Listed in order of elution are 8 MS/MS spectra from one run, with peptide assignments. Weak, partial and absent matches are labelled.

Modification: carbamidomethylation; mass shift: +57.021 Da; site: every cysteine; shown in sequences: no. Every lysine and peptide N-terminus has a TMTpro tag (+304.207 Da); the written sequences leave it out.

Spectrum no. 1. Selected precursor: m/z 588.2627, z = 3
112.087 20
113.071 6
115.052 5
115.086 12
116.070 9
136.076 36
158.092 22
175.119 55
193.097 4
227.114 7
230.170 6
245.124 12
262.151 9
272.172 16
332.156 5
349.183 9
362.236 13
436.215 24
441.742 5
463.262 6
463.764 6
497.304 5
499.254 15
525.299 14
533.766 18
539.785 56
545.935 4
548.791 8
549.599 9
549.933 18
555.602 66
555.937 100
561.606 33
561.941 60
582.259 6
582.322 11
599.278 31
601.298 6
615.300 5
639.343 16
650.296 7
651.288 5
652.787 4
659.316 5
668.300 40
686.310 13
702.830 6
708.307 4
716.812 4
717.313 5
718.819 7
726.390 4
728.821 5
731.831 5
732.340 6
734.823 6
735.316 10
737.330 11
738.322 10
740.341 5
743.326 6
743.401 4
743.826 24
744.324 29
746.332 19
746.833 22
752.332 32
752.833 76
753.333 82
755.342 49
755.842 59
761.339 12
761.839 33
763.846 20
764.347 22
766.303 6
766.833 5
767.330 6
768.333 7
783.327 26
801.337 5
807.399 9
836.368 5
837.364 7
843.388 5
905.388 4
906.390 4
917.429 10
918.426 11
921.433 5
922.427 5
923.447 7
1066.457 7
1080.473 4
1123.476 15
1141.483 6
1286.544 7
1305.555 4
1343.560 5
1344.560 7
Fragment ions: y1 = 175.119; y2 = 262.151; y3 = 349.183; y4 = 436.215; y5 = 599.278; b1 = 362.236; b2 = 525.299; b3 = 582.322; b4 = 639.343; b6(2+) = 441.742; b7(2+) = 499.254; y1-NH3 = 158.092; y2-NH3 = 245.124; y3-NH3 = 332.156; y6-H3PO4 = 668.300; y7-H3PO4 = 783.327; b8-H3PO4(2+) = 533.766; b9-H3PO4(2+) = 615.300; a2 = 497.304; parent-H3PO4(3+) = 555.602; parent-H2O(3+) = 582.259; immonium R-NH3 = 112.087; immonium Y = 136.076; parent-H3PO4(3+) isotope = 555.937
Peptide: GYGGSRDS[Phospho]YSSSR
Reliability: probable, 90%
Other possibilities: GYGGS[Phospho]RDSYSSSR [outside chance, 10%]
These differ only in where the modification sits.
Elemental formula: C63[13C]7H109N20[15N]2O29P | Error: +1.1 ppm | Specificity: one end was not made by the enzyme | Order taken from the database: S5-R6

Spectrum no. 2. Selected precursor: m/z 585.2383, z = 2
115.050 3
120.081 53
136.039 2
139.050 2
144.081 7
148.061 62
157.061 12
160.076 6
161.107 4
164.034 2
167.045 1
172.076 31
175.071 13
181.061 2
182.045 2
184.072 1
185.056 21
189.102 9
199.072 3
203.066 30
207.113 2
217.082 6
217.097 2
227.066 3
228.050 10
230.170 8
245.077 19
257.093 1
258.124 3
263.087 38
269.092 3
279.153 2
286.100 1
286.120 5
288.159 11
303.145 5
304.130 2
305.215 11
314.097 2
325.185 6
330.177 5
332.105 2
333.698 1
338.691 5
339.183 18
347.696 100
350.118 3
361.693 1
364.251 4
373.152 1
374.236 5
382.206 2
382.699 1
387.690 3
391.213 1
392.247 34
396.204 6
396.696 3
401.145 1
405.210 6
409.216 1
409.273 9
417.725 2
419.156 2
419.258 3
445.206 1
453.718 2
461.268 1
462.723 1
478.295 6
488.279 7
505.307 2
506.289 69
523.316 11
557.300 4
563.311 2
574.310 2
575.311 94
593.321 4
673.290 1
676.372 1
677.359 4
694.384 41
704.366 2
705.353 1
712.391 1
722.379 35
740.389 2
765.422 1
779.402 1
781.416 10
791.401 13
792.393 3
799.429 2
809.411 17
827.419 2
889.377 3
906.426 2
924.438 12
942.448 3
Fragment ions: y1 = 148.061; y2 = 263.087; y3 = 350.118; b1 = 392.247; b2 = 506.289; b3 = 673.290; y2-H2O = 245.077; y3-H2O = 332.105; b2-H2O = 488.279; b3-H3PO4 = 575.311; b4-H3PO4 = 722.379; b5-H3PO4 = 809.411; b5-H2O = 889.377; b6-H3PO4 = 924.438; a1 = 364.251; a2 = 478.295; SD-CO internal = 175.071; SD-H2O internal = 185.056; SD internal = 203.066; immonium F = 120.081; cleaved tag = 305.215
Peptide: SNS[Phospho]FSDE
Reliability: probable, 95%
Elemental formula: C39[13C]7H70N9[15N]2O22P | Error: +0.9 ppm | Protein's organism: Homo sapiens | Specificity: one end was not made by the enzyme | Order taken from the database: none

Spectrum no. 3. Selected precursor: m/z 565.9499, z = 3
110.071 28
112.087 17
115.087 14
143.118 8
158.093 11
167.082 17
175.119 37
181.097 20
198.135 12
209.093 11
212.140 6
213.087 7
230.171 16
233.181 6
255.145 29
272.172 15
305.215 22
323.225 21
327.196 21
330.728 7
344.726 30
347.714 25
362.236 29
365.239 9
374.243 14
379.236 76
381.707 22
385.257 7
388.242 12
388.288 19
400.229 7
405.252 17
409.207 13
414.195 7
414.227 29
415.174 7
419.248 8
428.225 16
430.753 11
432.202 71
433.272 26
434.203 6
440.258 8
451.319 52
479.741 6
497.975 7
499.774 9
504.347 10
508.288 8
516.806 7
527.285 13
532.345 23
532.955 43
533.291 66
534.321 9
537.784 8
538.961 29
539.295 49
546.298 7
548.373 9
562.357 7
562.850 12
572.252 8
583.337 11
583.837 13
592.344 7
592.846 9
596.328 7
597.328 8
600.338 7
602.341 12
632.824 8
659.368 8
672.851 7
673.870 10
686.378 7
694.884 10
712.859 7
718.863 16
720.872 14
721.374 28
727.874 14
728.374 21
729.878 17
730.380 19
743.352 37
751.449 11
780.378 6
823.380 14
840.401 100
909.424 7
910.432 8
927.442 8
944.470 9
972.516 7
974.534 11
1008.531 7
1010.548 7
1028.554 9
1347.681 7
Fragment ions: y1 = 175.119; y2 = 272.172; y3 = 432.202; y6 = 743.352; y7 = 840.401; b1 = 362.236; b2 = 433.272; b3 = 532.345; b4(2+) = 344.726; b5(2+) = 428.225; y1-NH3 = 158.093; y2-NH3 = 255.145; y3-H2O = 414.195; y3-NH3 = 415.174; y7-NH3 = 823.380; y8-H3PO4 = 909.424; b5-H3PO4(2+) = 379.236; b9-H3PO4(2+) = 583.337; a3 = 504.347; parent-H3PO4(3+) = 532.955; PPVD internal = 409.207; immonium R-NH3 = 112.087; cleaved tag = 305.215; parent-H3PO4(3+) isotope = 533.291; b9-H3PO4(2+) isotope = 583.837; y8-H3PO4 isotope = 910.432
Peptide: GAVRS[Phospho]PPVDCPR picked at isotope +1
Reliability: secure, 99%
Elemental formula: C62[13C]7H117N20[15N]2O23PS | Protein's organism: Homo sapiens | Order taken from the database: P7-D9

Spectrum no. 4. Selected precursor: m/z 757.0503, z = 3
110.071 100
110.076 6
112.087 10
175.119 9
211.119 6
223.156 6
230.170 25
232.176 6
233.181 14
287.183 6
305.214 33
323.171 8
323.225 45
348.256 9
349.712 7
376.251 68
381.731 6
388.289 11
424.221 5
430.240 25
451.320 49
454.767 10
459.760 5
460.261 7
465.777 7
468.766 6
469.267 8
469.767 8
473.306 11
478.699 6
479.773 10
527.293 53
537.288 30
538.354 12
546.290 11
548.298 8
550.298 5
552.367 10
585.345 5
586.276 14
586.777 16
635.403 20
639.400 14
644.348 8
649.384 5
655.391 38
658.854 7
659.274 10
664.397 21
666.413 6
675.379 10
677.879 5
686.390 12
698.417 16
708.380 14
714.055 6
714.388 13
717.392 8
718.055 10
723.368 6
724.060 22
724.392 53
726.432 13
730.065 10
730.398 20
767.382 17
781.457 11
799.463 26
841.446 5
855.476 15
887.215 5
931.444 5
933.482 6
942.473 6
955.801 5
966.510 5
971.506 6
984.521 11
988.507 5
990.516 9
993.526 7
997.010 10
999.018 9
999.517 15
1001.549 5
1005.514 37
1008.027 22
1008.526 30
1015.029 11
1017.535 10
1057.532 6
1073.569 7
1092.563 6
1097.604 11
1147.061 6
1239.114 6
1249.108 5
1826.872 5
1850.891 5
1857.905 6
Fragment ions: y1 = 451.320; y2 = 552.367; y3 = 639.400; y4 = 726.432; y5 = 855.476; y6 = 984.521; y7 = 1097.604; b8(2+) = 586.276; y6-H2O = 966.510; b4-NH3 = 686.390; b6-H3PO4(2+) = 430.240; b7-H3PO4(2+) = 479.773; b8-H3PO4 = 1073.569; b8-H3PO4(2+) = 537.288; parent-H3PO4(3+) = 724.060; immonium R-NH3 = 112.087; cleaved tag = 305.214; b8(2+) isotope = 586.777; parent-H3PO4(3+) isotope = 724.392
Peptide: GQGRSS[Phospho]VDLEESSTK picked at isotope +1
Reliability: favoured, 65%
Other possibilities: GQGRS[Phospho]SVDLEESSTK picked at isotope +1 [outside chance, 35%]
These differ only in where the modification sits.
Protein's organism: Homo sapiens

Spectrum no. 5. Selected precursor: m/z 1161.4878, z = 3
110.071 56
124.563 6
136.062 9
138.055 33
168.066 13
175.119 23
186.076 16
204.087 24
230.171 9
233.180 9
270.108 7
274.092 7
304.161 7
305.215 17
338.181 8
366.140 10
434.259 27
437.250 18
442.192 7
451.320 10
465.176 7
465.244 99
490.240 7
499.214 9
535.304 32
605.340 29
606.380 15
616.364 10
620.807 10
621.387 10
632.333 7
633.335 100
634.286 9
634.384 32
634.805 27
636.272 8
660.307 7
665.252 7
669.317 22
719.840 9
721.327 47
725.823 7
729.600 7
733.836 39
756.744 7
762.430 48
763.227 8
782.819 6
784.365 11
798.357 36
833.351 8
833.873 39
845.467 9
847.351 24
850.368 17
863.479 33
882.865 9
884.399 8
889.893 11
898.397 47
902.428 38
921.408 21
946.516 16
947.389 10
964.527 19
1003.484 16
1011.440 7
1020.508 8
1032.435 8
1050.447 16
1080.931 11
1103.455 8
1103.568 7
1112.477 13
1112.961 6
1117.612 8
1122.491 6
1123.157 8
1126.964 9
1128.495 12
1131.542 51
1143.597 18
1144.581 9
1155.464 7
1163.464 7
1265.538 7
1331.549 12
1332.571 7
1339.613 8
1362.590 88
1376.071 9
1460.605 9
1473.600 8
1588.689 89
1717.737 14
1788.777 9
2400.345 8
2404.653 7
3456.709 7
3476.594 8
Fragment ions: y1 = 175.119; y2 = 304.161; y3 = 490.240; y6 = 721.327; y7 = 850.368; y8 = 921.408; y9 = 1050.447; y11 = 1265.538; y12 = 1362.590; y14 = 1588.689; y15 = 1717.737; y16 = 1788.777; b1 = 465.244; b3 = 633.335; b6 = 902.428; b7 = 1003.484; b8 = 1131.542; b9(2+) = 634.805; b11(2+) = 782.819; b12(2+) = 847.351; b13(2+) = 882.865; b14(2+) = 947.389; y7-NH3 = 833.351; y9-H2O = 1032.435; y20-H3PO4(2+) = 1126.964; y25-H3PO4(2+) = 1376.071; b10-H3PO4(2+) = 669.317; b11-H3PO4(2+) = 733.836; b12-H3PO4(2+) = 798.357; b13-H3PO4(2+) = 833.873; b14-H3PO4(2+) = 898.397; b16-H3PO4(2+) = 1011.440; a1 = 437.250; a3 = 605.340; parent-H3PO4(3+) = 1128.495; parent-NH3(3+) = 1155.464; PGD internal = 270.108; EPSQ internal = 442.192; PGDTQ internal = 499.214; PGDTQH internal = 636.272; immonium H = 110.071; cleaved tag = 305.215
Peptide: CPAPGDTQHS[Phospho]EEAEPEPSQEAESGSWER picked at isotope +1
Reliability: secure, 99%
Elemental formula: C134[13C]7H211N38[15N]2O59PS | Protein's organism: Homo sapiens | Order taken from the database: P2-A3, P4-D6, S10-E11, P15-E16, S18-Q19, S23-S25

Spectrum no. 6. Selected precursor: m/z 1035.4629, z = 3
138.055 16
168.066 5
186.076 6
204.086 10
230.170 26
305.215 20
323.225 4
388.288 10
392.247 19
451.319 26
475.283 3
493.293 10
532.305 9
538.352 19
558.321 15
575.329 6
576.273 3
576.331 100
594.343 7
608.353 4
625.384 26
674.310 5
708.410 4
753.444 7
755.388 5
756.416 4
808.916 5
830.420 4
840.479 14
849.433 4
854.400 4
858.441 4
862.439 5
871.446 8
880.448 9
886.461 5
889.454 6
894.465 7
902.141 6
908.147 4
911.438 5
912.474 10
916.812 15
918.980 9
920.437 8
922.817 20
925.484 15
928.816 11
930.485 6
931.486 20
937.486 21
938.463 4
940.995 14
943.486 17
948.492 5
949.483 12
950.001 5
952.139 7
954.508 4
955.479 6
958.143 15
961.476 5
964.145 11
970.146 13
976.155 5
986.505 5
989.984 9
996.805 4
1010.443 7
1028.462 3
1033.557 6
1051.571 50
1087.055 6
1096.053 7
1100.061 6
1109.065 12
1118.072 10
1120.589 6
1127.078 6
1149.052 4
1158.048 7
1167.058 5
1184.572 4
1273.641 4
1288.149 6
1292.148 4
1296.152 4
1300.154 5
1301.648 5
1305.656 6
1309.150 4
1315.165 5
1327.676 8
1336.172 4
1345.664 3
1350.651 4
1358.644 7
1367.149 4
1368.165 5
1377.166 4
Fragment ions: y1 = 451.319; y2 = 538.352; y3 = 625.384; y4 = 753.444; y5 = 840.479; y6 = 954.508; y7 = 1051.571; y15(2+) = 989.984; b1 = 392.247; b2 = 493.293; b3 = 674.310; y3-NH3 = 608.353; y6-NH3 = 937.486; y7-H2O = 1033.557; y8-H2O = 1120.589; y15-H3PO4(2+) = 940.995; y19-H3PO4(2+) = 1167.058; b2-H2O = 475.283; b3-H3PO4 = 576.331; b5-H3PO4 = 854.400; b7-H3PO4 = 1028.462; cleaved tag = 305.215
Peptide: STT[Phospho]PT[Phospho]SSPFRAT[Phospho]STSPNSQSSK
Reliability: outside chance, 35%
Other possibilities: STTPT[Phospho]S[Phospho]SPFRATSTS[Phospho]PNSQSSK [outside chance, 25%]; STT[Phospho]PTS[Phospho]SPFRAT[Phospho]STSPNSQSSK [outside chance, 25%]; another sequence or form [outside chance, 15%]
These differ only in where the modification sits.
Protein's organism: Homo sapiens

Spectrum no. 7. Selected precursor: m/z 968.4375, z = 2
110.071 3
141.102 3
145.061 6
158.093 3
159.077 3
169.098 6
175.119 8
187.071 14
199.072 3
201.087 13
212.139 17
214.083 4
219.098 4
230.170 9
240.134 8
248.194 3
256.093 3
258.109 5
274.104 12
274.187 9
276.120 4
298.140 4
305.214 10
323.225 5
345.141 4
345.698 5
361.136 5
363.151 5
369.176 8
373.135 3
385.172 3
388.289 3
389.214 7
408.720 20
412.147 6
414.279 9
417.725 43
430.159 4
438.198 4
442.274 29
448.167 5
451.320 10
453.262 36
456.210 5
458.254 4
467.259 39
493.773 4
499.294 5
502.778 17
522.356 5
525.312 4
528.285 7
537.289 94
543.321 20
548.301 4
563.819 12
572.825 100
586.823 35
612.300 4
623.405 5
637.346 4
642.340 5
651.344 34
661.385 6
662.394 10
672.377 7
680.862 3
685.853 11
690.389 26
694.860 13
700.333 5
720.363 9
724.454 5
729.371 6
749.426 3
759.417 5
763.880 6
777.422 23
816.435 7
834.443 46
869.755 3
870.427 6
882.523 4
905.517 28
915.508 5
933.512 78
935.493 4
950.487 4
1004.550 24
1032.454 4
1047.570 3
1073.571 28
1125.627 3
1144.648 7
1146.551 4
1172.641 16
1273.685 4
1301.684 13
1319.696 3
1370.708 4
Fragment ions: y2 = 219.098; y3 = 276.120; y4 = 363.151; b1 = 442.274; b2 = 543.321; b3 = 690.389; b4 = 777.422; b5 = 834.443; b6 = 933.512; b7 = 1004.550; b10(2+) = 700.333; y2-H2O = 201.087; y3-H2O = 258.109; y4-H2O = 345.141; b2-H2O = 525.312; b3-H2O = 672.377; b4-H2O = 759.417; b5-H2O = 816.435; b6-H2O = 915.508; b8-H3PO4 = 1073.571; b8-H3PO4(2+) = 537.289; b9-H3PO4 = 1172.641; b9-H3PO4(2+) = 586.823; b10-H3PO4 = 1301.684; b10-H3PO4(2+) = 651.344; b11-H3PO4(2+) = 694.860; a1 = 414.279; a3 = 662.394; a4 = 749.426; a6 = 905.517; SG internal = 145.061; GE-CO internal = 159.077; GE internal = 187.071; SGE-H2O internal = 256.093; SGE internal = 274.104; SSGE internal = 361.136; immonium H = 110.071; cleaved tag = 305.214
Peptide: HTFSGVAS[Phospho]VESSSGEA
Reliability: secure, 99%
Elemental formula: C72[13C]7H124N19[15N]2O33P | Error: +1.1 ppm | Protein's organism: Bos taurus | Specificity: one end was not made by the enzyme | Order taken from the database: S8-E10, E15-A16

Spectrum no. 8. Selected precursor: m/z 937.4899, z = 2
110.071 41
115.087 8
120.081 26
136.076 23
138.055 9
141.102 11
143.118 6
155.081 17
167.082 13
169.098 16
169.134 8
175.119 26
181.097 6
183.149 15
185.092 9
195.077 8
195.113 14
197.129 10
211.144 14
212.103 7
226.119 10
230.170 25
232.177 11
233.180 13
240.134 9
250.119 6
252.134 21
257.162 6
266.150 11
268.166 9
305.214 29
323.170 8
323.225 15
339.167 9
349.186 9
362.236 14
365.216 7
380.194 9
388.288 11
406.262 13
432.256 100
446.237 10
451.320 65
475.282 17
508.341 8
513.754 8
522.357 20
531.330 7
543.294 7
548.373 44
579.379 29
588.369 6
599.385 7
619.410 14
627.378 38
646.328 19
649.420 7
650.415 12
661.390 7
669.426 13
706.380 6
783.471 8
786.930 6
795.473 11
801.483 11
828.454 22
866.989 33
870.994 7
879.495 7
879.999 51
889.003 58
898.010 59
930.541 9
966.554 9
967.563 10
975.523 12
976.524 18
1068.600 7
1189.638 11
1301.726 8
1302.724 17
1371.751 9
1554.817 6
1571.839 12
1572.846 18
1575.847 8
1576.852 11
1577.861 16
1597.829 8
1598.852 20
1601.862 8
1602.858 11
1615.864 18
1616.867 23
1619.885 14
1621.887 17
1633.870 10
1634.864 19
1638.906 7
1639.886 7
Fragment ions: y1 = 175.119; y4 = 432.256; y8 = 828.454; y9 = 975.523; y12 = 1301.726; b1 = 406.262; y2-NH3 = 257.162; b2-H3PO4 = 475.282; b3-H3PO4 = 588.369; b5-H3PO4 = 801.483; immonium F = 120.081; cleaved tag = 305.214
Peptide: TS[Phospho]LNVFPLADGTVR
Reliability: secure, 99%
Elemental formula: C74[13C]7H134N19[15N]2O27P | Error: -1.0 ppm | Protein's organism: Homo sapiens | Specificity: one end was not made by the enzyme | Order taken from the database: L3-V5, P7-D10, G11-V13

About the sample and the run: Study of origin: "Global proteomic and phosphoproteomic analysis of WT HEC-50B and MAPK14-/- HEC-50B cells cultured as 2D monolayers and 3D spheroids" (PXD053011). The sample analysed here came from Homo sapiens. Sample details: strain: HEC-50B; material: cells; time: 12 days culture; extract: phosphopeptides (Fe-NTA enrichment); mixed conditions: wild type and MAPK14 knockout, 2D monolayer and 3D spheroid; fraction: 2. Digestion enzyme: trypsin. Spectra were acquired by HCD fragmentation; the instrument was Orbitrap Exploris 480.